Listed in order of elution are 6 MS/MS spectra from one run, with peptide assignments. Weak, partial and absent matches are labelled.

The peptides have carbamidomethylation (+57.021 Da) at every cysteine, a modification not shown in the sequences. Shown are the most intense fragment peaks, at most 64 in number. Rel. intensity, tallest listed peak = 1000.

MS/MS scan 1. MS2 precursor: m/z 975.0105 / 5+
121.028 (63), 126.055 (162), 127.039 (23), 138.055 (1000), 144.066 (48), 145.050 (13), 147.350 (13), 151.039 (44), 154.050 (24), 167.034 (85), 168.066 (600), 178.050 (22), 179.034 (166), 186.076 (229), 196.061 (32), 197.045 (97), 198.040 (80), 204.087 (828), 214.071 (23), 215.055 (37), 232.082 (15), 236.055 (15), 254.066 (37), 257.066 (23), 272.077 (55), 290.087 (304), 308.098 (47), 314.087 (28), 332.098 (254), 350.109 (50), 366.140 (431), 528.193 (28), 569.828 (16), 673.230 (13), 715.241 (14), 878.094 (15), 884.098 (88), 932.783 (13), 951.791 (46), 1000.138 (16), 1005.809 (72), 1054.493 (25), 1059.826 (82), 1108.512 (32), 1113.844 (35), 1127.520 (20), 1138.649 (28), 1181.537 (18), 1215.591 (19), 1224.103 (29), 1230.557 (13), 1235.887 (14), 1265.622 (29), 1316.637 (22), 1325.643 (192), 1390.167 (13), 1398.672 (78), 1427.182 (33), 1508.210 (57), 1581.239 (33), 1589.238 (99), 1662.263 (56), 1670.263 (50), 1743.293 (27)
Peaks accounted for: nothing assigned
Suggested sequence: unassigned

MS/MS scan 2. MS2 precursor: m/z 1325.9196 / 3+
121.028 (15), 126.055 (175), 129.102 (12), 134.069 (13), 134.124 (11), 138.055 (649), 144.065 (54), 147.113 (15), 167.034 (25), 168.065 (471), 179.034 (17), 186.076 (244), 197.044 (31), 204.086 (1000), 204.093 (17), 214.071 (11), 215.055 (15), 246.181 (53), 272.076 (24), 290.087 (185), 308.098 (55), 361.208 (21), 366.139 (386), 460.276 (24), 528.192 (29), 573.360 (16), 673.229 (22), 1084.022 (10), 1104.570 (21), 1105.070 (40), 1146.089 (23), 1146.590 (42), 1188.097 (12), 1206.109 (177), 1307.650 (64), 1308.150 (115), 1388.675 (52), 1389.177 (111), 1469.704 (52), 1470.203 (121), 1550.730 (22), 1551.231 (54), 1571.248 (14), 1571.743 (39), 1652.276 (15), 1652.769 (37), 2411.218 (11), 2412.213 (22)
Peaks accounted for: 147.113 y1 +K, 246.181 y2 +V, 361.208 y3 +D, 460.276 y4 +V, 573.360 y5 +I, 129.102 y1-18, 138.055 oxonium HexNAc fragment, 144.065 oxonium HexNAc fragment, 168.065 oxonium HexNAc-2H2O, 186.076 oxonium HexNAc-H2O, 204.086 oxonium HexNAc, 290.087 oxonium NeuGc-H2O, 308.098 oxonium NeuGc, 366.139 oxonium HexHexNAc, 528.192 oxonium Hex2HexNAc, 1104.570 Y0^2, 1206.109 Y1^2, 1307.650 Y2^2, 1388.675 Y3^2, 1469.704 Y4^2, 1550.730 Y5^2, 2411.218 Y1, 1105.070 Y0^2 13C, 1308.150 Y2^2 13C, 1389.177 Y3^2 13C, 1470.203 Y4^2 13C, 1551.231 Y5^2 13C, 2412.213 Y1 13C
Suggested sequence: IN(+1767.62)VSYTGERPSSNMVIVDVK
ID confidence: probable, 90%

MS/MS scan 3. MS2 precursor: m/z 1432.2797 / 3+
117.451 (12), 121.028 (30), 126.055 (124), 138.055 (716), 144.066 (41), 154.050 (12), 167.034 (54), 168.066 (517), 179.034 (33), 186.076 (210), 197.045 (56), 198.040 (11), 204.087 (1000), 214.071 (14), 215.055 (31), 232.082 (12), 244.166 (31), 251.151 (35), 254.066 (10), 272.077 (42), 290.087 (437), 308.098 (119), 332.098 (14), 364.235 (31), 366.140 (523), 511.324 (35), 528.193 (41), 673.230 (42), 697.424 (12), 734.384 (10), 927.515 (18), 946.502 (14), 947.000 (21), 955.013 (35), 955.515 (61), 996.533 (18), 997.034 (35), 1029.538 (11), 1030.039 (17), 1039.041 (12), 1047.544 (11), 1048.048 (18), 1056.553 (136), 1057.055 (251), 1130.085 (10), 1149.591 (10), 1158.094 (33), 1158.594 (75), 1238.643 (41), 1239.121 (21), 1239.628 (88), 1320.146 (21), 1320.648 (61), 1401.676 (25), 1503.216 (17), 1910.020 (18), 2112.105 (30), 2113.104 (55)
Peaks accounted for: 244.166 y2 +PK, 511.324 y5 +GPL, 697.424 y7 +SV, 927.515 y9 +TE, 251.151 b2 +LH, 364.235 b3 +I, 138.055 oxonium HexNAc fragment, 144.066 oxonium HexNAc fragment, 168.066 oxonium HexNAc-2H2O, 186.076 oxonium HexNAc-H2O, 204.087 oxonium HexNAc, 366.140 oxonium HexHexNAc, 528.193 oxonium Hex2HexNAc, 955.013 Y0^2, 1056.553 Y1^2, 1158.094 Y2^2, 1239.121 Y3^2, 1320.146 Y4^2, 2112.105 Y1, 955.515 Y0^2 13C, 1057.055 Y1^2 13C, 1158.594 Y2^2 13C, 1320.648 Y4^2 13C, 2113.104 Y1 13C
Suggested sequence: LHINYNNLTESVGPLPK with an N-glycan of about 2384 Da, composition not settled, taking the precursor as the M+2 isotope peak
ID confidence: probable, 90%

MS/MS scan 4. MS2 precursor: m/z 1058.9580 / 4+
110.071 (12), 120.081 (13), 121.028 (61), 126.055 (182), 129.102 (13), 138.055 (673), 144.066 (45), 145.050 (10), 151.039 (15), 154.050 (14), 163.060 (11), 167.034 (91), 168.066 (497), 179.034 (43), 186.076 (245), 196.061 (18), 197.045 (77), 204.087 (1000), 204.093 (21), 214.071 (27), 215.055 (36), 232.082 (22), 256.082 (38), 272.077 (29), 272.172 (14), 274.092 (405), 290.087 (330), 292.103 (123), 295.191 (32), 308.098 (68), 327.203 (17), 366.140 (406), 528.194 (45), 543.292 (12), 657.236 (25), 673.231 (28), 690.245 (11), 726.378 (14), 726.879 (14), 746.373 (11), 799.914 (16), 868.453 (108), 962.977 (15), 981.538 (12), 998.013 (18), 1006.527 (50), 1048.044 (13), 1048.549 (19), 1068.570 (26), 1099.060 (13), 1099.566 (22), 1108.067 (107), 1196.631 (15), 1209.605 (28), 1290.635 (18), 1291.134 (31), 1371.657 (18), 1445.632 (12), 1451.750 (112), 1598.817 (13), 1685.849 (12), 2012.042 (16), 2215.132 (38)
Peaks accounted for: 868.453 y8, 981.538 y9 +L, 1068.570 y10 +S, 1196.631 y11 +Q, 1451.750 y14 +PSA, 726.378 y14^2, 1598.817 y15 +F, 799.914 y15^2, 1685.849 y16 +S, 327.203 b3 +VNL, 129.102 y1-18, 543.292 b5-18, 138.055 oxonium HexNAc fragment, 144.066 oxonium HexNAc fragment, 168.066 oxonium HexNAc-2H2O, 186.076 oxonium HexNAc-H2O, 204.087 oxonium HexNAc, 274.092 oxonium NeuAc-H2O, 290.087 oxonium NeuGc-H2O, 292.103 oxonium NeuAc, 308.098 oxonium NeuGc, 366.140 oxonium HexHexNAc, 528.194 oxonium Hex2HexNAc, 657.236 oxonium HexHexNAcNeuAc, 1006.527 Y0^2, 1108.067 Y1^2, 1209.605 Y2^2, 1290.635 Y3^2, 1371.657 Y4^2, 2012.042 Y0, 2215.132 Y1, 110.071 imm(H), 120.081 imm(F), 726.879 y14^2 13C, 1291.134 Y3^2 13C
Suggested sequence: VN(+2220.77)LSFPSAQSLPASDTHLK
ID confidence: probable, 90%

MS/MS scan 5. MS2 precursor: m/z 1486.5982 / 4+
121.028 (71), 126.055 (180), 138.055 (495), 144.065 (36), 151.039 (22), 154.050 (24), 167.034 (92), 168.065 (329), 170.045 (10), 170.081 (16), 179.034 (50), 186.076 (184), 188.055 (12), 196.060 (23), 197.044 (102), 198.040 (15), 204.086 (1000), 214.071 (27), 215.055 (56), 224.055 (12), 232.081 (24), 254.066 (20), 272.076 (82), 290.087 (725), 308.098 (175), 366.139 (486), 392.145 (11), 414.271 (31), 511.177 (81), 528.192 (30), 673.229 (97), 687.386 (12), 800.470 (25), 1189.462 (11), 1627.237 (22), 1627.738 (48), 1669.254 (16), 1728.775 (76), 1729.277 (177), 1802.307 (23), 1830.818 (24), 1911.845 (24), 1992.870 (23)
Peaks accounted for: nothing assigned
Suggested sequence: unknown

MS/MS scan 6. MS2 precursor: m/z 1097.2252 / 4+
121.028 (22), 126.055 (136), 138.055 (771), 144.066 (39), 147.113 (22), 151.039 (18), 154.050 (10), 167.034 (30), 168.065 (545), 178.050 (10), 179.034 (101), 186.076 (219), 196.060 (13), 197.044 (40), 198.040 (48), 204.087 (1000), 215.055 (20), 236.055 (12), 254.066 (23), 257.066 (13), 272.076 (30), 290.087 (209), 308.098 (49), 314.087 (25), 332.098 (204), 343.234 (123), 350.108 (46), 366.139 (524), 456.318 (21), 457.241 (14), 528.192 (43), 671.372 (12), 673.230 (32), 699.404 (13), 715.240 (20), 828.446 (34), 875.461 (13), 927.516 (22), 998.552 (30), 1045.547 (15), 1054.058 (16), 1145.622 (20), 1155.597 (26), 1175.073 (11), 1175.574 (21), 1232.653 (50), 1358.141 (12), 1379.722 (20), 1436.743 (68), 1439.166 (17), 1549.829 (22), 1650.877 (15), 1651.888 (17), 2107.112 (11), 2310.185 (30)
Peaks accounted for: 147.113 y1 +K, 343.234 y3 +PV, 456.318 y4 +I, 699.404 y6 +QD, 828.446 y7 +E, 927.516 y8 +V, 998.552 y9 +A, 1145.622 y10 +F, 1232.653 y11 +S, 1379.722 y12 +F, 1436.743 y13 +G, 1549.829 y14 +L, 1650.877 y15 +T, 457.241 b4, 671.372 b6 +TL, 875.461 b8 +GF, 138.055 oxonium HexNAc fragment, 144.066 oxonium HexNAc fragment, 168.065 oxonium HexNAc-2H2O, 186.076 oxonium HexNAc-H2O, 204.087 oxonium HexNAc, 290.087 oxonium NeuGc-H2O, 308.098 oxonium NeuGc, 366.139 oxonium HexHexNAc, 528.192 oxonium Hex2HexNAc, 1054.058 Y0^2, 1155.597 Y1^2, 2107.112 Y0, 2310.185 Y1, 1651.888 y15 13C
Suggested sequence: LTN(+2277.79)QTLGFSFAVEQDIPVK at M+1
ID confidence: probable, 90%

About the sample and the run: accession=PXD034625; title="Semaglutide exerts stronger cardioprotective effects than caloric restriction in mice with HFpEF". Source organism: Mus musculus. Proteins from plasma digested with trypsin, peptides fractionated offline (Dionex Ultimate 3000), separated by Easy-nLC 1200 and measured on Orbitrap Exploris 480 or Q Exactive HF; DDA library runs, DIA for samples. The sample: material: blood plasma. The proteins had been digested by trypsin. Fragment ions were generated by HCD.